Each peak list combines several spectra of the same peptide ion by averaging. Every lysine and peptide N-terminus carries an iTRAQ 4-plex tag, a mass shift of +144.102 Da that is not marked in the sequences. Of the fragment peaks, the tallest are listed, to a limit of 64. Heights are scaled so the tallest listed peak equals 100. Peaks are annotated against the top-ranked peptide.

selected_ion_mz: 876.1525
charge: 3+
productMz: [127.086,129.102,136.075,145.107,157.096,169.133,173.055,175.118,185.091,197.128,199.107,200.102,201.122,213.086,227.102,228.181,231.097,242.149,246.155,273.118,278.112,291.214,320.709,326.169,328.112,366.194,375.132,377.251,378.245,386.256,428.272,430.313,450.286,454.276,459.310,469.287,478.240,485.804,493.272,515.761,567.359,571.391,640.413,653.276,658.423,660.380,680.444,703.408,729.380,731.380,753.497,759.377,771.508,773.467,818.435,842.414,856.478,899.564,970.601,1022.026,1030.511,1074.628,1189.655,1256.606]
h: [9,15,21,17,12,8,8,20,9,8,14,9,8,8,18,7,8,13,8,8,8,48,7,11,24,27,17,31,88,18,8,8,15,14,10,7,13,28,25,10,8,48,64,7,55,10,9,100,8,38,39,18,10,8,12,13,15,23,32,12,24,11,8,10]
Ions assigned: cleaved tag (145.107), internal-SP-CO (157.096), internal-SP (185.091), internal-PE-CO (199.107), internal-QA (200.102), internal-LS (201.122), internal-PD (213.086), internal-PE (227.102), internal-IQ (242.149), b1 (246.155), y1 (291.214), internal-DPL (326.169), internal-PDD (328.112), y2 (378.245), a3 (430.313), y3 (493.272), y8 2+ (515.761), b4 (571.391), b5-H2O (640.413), internal-PDDPLD (653.276), b5 (658.423), y5 (703.408), b6-H2O (753.497), b6 (771.508), y6 (818.435), b7 (899.564), b8 (970.601), y8 (1030.511), y10 (1256.606)
Best match: TVLLSIQALLSSPEPDDPLDSK
Posterior probability: 99%
Mods: only the fixed ones; Matched intensity: 61%; Cleavages seen: 13 of 21; Order taken from the database: V2-L4, L9-S12, P13-E14, P15-D16, P18-L19

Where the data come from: The sample originates from Plasmodium falciparum. Fragmentation: HCD.